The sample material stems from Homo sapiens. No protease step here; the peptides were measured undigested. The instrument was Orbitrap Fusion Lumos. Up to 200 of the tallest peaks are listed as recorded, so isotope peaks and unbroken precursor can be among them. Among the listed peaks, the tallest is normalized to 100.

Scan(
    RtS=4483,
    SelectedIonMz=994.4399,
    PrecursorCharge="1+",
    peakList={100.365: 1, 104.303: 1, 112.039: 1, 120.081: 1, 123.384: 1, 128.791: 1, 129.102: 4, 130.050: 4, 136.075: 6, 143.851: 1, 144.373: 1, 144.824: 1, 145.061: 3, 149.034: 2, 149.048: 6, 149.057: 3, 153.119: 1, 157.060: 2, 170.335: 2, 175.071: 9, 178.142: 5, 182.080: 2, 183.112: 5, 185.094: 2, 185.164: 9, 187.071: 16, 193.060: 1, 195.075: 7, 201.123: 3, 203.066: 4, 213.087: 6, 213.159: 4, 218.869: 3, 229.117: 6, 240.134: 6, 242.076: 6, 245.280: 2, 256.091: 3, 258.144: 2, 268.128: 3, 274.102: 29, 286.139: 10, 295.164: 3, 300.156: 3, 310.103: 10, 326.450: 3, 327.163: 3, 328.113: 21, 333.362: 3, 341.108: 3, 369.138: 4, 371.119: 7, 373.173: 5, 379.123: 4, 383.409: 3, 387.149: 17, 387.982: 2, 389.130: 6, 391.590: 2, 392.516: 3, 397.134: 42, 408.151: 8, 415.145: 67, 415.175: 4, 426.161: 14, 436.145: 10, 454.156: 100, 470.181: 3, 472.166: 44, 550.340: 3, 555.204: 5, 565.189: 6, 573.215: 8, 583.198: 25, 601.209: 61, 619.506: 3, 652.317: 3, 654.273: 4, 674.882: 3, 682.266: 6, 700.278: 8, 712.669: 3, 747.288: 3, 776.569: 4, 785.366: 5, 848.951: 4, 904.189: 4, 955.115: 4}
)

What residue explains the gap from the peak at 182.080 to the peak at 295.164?
The match is leucine or isoleucine (L/I): gap 113.084, residue mass 113.084.

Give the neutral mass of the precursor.
In daltons, 993.433, from (m/z − 1.00728) × 1.

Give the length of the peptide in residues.
The peptide has 9 residues.

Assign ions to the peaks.
182.080 is y1 +Y | 295.164 is y2 +L | 112.039 is b1 +(pyro)-Q | 213.087 is b2 +T | 328.113 is b3 +D | 415.145 is b4 +S | 472.166 is b5 +G | 601.209 is b6 +E | 700.278 is b7 +V | 397.134 is b4-18 | 454.156 is b5-18 | 583.198 is b6-18 | 682.266 is b7-18 | 185.094 is a2 | 387.149 is a4 | 573.215 is a6 | 145.061 is SG internal | 175.071 is DS-28 internal | 185.164 is VL-28 internal | 187.071 is GE internal | 201.123 is EV-28 internal | 203.066 is DS internal | 213.159 is VL internal | 229.117 is EV internal | 256.091 is SGE-18 internal | 268.128 is GEV-18 internal | 274.102 is SGE internal | 286.139 is GEV internal | 373.173 is SGEV internal | 389.130 is DSGE internal | 136.075 is imm Y

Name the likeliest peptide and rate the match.
(pyro)-QTDSGEVLY [near certain, 99%]

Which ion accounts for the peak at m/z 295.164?
That's y2 at m/z 295.164, in other words the last 2 residues (LY), charge 1+.

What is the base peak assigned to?
m/z 454.156, ion b5-18, the first 5 residues (QTDSG), charge 1+ after loss of water.